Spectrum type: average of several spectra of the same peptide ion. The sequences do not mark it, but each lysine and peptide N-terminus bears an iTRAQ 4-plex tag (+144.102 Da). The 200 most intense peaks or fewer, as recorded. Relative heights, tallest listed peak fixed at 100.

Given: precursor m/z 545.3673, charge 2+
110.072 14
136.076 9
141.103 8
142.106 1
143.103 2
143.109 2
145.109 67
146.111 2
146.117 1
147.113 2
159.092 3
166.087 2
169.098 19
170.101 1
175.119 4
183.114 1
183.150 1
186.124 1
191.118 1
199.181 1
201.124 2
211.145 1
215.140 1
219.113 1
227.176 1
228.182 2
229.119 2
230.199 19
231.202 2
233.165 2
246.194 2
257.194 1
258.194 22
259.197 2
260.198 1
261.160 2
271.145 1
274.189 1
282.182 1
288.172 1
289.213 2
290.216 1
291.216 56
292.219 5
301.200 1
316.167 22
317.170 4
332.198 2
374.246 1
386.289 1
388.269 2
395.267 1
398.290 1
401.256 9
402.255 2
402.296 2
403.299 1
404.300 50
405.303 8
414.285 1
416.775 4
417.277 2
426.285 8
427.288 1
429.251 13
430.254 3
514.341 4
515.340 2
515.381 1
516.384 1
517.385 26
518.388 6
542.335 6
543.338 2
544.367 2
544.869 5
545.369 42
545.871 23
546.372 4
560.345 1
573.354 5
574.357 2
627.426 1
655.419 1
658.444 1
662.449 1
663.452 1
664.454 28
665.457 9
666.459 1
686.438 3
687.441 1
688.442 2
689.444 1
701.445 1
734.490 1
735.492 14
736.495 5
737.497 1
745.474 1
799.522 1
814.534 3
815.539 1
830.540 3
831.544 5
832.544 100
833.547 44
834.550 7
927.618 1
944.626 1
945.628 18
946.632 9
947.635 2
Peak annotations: 291.216 -> y1, 404.300 -> y2, 517.385 -> y3, 664.454 -> y4, 735.492 -> y5, 832.544 -> y6, 416.775 -> y6++, 258.194 -> b1, 426.285 -> b3, 573.354 -> b4, 686.438 -> b5, 799.522 -> b6, 274.189 -> y1-NH3, 386.289 -> y2-H2O, 230.199 -> a1, 398.290 -> a3, 658.444 -> a5, 545.369 -> parent++, 141.103 -> int PA-CO, 169.098 -> int PA, 191.118 -> int AF-CO, 199.181 -> int LL-CO, 219.113 -> int AF, 227.176 -> int LL, 233.165 -> int FL-CO, 261.160 -> int FL, 316.167 -> int PAF, 332.198 -> int AFL, 374.246 -> int FLL, 429.251 -> int PAFL, 542.335 -> int PAFLL, 145.109 -> intact tag, 142.106 -> int PA-CO isotope, 146.111 -> intact tag isotope, 170.101 -> int PA isotope, 231.202 -> a1 isotope, 259.197 -> b1 isotope, 260.198 -> b1 2nd isotope, 292.219 -> y1 isotope, 317.170 -> int PAF isotope, 405.303 -> y2 isotope, 417.277 -> y6++ isotope, 427.288 -> b3 isotope, 430.254 -> int PAFL isotope, 518.388 -> y3 isotope, 543.338 -> int PAFLL isotope, 545.871 -> parent++ isotope, 546.372 -> parent++ 2nd isotope, 574.357 -> b4 isotope, 665.457 -> y4 isotope, 666.459 -> y4 2nd isotope, 687.441 -> b5 isotope, 736.495 -> y5 isotope, 737.497 -> y5 2nd isotope, 833.547 -> y6 isotope, 834.550 -> y6 2nd isotope
Proposed sequence: LPAFLLK
Conf.: very high
Competing matches: nothing close
Molecular formula: C49[13C]6H92N10[15N]2O10
Order not shown by the fragments: none

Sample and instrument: Biological source: Plasmodium falciparum. Fragmentation technique: HCD.